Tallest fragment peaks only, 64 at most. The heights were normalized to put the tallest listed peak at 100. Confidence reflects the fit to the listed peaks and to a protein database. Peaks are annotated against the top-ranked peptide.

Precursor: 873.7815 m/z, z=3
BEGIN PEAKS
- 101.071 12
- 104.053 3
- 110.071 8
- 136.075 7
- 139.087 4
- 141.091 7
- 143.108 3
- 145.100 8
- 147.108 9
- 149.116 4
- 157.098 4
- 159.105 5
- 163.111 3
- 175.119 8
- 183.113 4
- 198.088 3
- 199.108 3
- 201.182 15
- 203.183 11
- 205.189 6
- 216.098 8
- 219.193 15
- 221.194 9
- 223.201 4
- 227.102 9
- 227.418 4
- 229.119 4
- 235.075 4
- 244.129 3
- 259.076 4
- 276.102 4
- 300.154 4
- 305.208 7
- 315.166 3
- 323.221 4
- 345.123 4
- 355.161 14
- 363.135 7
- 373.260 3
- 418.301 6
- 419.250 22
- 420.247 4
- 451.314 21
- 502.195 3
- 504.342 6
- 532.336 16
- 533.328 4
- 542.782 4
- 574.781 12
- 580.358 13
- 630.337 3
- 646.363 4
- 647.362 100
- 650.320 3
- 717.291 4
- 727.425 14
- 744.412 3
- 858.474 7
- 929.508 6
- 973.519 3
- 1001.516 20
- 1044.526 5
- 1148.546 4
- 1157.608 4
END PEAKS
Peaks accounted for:
ion	m/z
b3	647.362
b1	419.250
y1	451.314
b6	1001.516
b2	532.336
PEQ internal	355.161
y3	727.425
y2	580.358
imm(Q)	101.071
PE internal	227.102
SQ internal	216.098
intact tag	305.208
a2	504.342
y5	929.508
y6	1044.526
LDA internal	300.154
y7	1157.608
b7	1148.546
QM(ox) internal	276.102
M(ox)S internal	235.075
LD internal	229.119
b3-NH3	630.337
imm(M)	104.053
PE-CO internal	199.108
a6	973.519
PEQM(ox) internal	502.195
b4	744.412
SQV internal	315.166
Top hit: (itraq8)-NLDPEQM(ox)SQVLDAMFEK(itraq8)
ID confidence: 0.99
Modifications: an iTRAQ 8-plex tag on the N-terminus, oxidation on M7 and an iTRAQ 8-plex tag on K17
Monoisotopic mass: 2618.3181 Da
Error: +1.7 ppm
Intensity explained: 60%
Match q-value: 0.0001
Precursor neutral mass: 2618.323 Da

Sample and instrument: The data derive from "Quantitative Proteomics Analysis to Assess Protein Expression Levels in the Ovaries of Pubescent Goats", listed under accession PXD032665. Sample species: Capra hircus. Conditions of this sample: strain: Anhui white goat; material: ovary; itraq mix: prepubertal and pubertal ovaries. The peptides result from digestion with trypsin. Which instrument? Q Exactive HF.